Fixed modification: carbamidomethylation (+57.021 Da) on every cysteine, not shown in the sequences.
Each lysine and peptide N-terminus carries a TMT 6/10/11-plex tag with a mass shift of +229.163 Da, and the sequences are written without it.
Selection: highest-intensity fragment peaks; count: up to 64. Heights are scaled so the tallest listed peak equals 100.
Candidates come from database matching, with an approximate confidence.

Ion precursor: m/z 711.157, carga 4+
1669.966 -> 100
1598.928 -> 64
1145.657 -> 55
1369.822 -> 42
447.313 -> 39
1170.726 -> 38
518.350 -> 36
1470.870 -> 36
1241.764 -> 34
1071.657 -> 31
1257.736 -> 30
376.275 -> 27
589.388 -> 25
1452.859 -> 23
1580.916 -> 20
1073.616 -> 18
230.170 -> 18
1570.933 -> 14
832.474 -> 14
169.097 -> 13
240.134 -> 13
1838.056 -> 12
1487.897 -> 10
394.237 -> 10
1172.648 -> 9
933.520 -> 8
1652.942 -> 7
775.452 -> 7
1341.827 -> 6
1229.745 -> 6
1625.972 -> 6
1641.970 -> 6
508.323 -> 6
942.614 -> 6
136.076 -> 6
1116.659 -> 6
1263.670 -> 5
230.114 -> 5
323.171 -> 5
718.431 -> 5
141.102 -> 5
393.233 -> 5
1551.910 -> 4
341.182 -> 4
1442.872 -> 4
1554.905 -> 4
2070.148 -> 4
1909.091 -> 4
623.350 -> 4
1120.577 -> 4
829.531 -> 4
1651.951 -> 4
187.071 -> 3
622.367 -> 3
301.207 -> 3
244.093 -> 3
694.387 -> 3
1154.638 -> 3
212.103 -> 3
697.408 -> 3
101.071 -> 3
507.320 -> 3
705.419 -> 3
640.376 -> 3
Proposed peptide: GGAGKLEVAQTQAPAATGGEAAAK
Reliability: almost certain, 99%
Calculated mass: 2840.5965 Da
Share of listed intensity explained: 77%
Bond coverage: 18 of 23
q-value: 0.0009
Source protein: Protein AHNAK2 (AHNAK2, Q8IVF2)
Species: Homo sapiens
Precursor neutral mass: 2840.599 Da
Residues whose order the peaks leave open: G1-K5, P14-A15
Identified fragments:
y_1 376.275
y_2 447.313
y_3 518.350
y_4 589.388
y_5 718.431
y_6 775.452
y_7 832.474
y_8 933.520
y_11 1172.648
b_5 829.531
b_6 942.614
b_7 1071.657
b_8 1170.726
b_9 1241.764
b_10 1369.822
b_11 1470.870
b_12 1598.928
b_13 1669.966
b_15 1838.056
b_16 1909.091
y_11-H2O 1154.638
b_11-H2O 1452.859
b_12-H2O 1580.916
b_13-H2O 1651.951
b_13-NH3 1652.942
a_10 1341.827
a_11 1442.872
a_12 1570.933
a_13 1641.970
internal AP-CO 141.102
internal AP 169.097
internal GE 187.071
internal QT-H2O 212.103
internal QT 230.114
internal APA 240.134
internal GGE 244.093
internal PAAT 341.182
immonium Q 101.071
tag ion 230.170

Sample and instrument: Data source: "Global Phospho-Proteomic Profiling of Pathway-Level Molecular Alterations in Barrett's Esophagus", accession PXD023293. The biological source of the sample is Homo sapiens. Recorded for this sample: material: esophageal biopsy; multiplexed: Barrett's esophagus, paired adjacent normal and non-Barrett's control biopsies. For digestion, trypsin was used. MS instrument: Q Exactive HF-X. Multiply charged fragments may be listed at their singly charged m/z, since the data were charge-deconvoluted.